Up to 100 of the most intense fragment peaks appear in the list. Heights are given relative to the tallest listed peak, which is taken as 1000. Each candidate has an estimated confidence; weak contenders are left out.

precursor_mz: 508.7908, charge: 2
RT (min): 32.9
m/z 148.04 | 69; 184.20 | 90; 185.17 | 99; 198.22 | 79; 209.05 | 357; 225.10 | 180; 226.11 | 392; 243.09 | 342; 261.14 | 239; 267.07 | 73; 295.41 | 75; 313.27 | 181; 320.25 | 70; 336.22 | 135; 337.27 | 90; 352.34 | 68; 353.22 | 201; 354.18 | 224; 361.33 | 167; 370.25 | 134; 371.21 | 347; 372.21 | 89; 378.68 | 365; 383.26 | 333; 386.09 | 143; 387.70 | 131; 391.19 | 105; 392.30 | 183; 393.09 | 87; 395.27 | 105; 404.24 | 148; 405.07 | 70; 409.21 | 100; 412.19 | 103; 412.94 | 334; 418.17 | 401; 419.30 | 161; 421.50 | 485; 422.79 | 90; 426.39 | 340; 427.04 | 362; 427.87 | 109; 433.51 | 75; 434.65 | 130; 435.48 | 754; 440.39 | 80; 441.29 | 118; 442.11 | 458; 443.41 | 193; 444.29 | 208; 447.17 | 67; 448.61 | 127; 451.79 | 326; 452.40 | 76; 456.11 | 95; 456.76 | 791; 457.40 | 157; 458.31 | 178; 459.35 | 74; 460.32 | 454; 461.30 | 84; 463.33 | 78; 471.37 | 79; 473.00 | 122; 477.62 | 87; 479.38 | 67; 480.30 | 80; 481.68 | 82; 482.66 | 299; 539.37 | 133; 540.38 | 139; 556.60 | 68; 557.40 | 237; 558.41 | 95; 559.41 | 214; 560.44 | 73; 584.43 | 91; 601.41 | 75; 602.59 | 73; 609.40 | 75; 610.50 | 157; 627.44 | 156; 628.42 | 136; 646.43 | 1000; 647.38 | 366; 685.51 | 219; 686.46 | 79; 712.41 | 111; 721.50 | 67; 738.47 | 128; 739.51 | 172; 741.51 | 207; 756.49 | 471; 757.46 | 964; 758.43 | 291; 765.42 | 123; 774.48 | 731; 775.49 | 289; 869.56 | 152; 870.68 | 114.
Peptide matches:
  NKQSVKALE 99%
Precursor error: +0.8 ppm
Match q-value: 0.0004
Protein: Elongation factor 3 (tef3, O94489)
Position in protein: 7-15
Observed mass: 1015.567 Da
Order taken from the database: none
Identified fragments: 148.04 is y(1), 225.10 is b(2)-H2O, 226.11 is b(2)-NH3, 243.09 is b(2), 261.14 is y(2), 353.22 is b(3)-H2O, 354.18 is b(3)-NH3, 371.21 is b(3), 372.21 is b(3) M+1, 435.48 is b(8) 2+, 440.39 is b(4)-H2O, 441.29 is b(4)-NH3, 451.79 is y(8) 2+, 458.31 is b(4), 459.35 is b(4) M+1, 460.32 is y(4), 461.30 is y(4) M+1, 539.37 is b(5)-H2O, 557.40 is b(5), 558.41 is b(5) M+1, 559.41 is y(5), 560.44 is y(5) M+1, 646.43 is y(6), 647.38 is y(6) M+1, 685.51 is b(6), 686.46 is b(6) M+1, 738.47 is b(7)-H2O, 756.49 is b(7), 774.48 is y(7), 775.49 is y(7) M+1, 869.56 is b(8)

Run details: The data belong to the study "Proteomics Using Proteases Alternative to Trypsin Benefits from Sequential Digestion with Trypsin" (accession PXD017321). Source species: Schizosaccharomyces pombe OY26. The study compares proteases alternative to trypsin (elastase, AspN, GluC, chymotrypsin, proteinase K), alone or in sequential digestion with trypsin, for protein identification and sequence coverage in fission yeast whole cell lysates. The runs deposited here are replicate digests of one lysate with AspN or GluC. Recorded for this sample: strain: oy26; material: whole cell lysate; extract: in-gel digest with GluC. Proteins were proteolysed with Glu-C. Measured on LTQ Orbitrap Elite (CID). MS2 resolution: low (0.5 m/z tolerance).